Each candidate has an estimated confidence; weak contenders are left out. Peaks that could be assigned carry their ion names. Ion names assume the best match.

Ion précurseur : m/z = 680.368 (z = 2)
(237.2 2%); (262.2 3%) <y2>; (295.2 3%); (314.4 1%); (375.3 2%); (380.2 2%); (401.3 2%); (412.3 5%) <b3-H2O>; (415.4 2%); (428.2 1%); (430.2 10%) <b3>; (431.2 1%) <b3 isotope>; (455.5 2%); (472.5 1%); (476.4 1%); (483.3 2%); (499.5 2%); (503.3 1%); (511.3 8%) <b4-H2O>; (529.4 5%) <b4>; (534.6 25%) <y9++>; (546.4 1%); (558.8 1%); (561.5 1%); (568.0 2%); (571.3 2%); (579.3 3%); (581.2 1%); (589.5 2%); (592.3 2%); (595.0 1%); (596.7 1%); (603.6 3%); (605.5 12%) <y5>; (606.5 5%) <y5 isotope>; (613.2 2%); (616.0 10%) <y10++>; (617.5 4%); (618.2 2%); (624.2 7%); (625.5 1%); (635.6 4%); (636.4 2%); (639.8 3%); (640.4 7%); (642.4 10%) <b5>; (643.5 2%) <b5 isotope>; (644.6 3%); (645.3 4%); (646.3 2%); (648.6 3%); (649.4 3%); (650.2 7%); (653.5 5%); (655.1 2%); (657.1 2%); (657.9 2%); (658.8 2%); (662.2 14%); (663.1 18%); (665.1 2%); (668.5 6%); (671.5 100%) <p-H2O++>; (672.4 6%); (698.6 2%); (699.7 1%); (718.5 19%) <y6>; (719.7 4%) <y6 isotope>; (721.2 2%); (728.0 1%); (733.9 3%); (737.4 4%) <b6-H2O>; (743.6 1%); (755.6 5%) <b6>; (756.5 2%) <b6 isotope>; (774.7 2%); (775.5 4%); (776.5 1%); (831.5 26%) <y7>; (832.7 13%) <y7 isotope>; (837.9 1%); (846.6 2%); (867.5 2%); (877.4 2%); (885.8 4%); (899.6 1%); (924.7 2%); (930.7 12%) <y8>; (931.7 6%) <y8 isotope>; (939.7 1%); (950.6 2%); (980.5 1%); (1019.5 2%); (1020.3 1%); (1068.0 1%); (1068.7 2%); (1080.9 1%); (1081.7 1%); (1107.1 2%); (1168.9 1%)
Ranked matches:
1. EYHVLLETLSR	99%
Modifications: none
Formula: C61H98N16O19
Calculated monoisotopic mass: 1358.7194 Da
Share of listed intensity explained: 58%
Cleavages seen: 7 of 10

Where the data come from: The sample was sourced from Canis lupus familiaris. Conditions of this sample: treatment: GST-galectin 8 pull-down; extract: apical biotinylation and two-step affinity purification. The proteins had been digested by trypsin. Measured on LTQ Orbitrap Elite (CID). Fragment m/z values are accurate only to about 0.5.